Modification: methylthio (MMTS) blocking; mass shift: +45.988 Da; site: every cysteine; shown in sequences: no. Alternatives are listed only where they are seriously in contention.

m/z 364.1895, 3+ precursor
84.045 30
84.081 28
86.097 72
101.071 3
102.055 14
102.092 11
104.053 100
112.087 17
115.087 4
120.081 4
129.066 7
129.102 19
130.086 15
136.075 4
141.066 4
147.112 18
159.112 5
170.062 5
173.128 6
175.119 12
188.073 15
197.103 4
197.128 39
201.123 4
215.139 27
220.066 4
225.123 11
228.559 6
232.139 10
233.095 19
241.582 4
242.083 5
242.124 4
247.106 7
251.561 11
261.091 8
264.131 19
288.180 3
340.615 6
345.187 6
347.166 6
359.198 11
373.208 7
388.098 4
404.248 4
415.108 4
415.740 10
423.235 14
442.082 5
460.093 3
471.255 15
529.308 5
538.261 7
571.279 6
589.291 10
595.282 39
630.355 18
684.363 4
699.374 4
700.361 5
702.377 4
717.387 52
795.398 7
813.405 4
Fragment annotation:
147.11: y1
373.21: y3
529.31: y4
630.36: y5
717.39: y6
359.20: y6++
415.74: y7++
261.09: b2
129.10: y1-H2O
130.09: y1-NH3
699.37: y6-H2O
700.36: y6-NH3
471.26: y8-H2O++
233.10: a2
173.13: int. LS-CO
201.12: int. LS
345.19: int. STR
84.05: immonium E-H2O
84.08: immonium K-NH3
86.10: immonium L/I
102.06: immonium E
104.05: immonium M
112.09: immonium R-NH3
Peptide call: MELSTRPEK [99%]
Monoisotopic mass: 1089.5488 Da
Share of listed intensity explained: 58%
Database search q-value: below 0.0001
Protein: Threonine--tRNA ligase, cytoplasmic (THS1, P04801)
Protein's organism: Saccharomyces cerevisiae
Precursor neutral mass: 1089.547 Da
Order not shown by the fragments: M1-E2, P7-E8

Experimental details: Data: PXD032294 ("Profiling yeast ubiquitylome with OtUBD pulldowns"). The material is from Saccharomyces cerevisiae. Recorded for this sample: material: whole cell lysate, affinity pulldown eluate; medium: YPD; time: mid-exponential phase. Enzyme used for proteolysis: trypsin. The measurements were made on Q Exactive.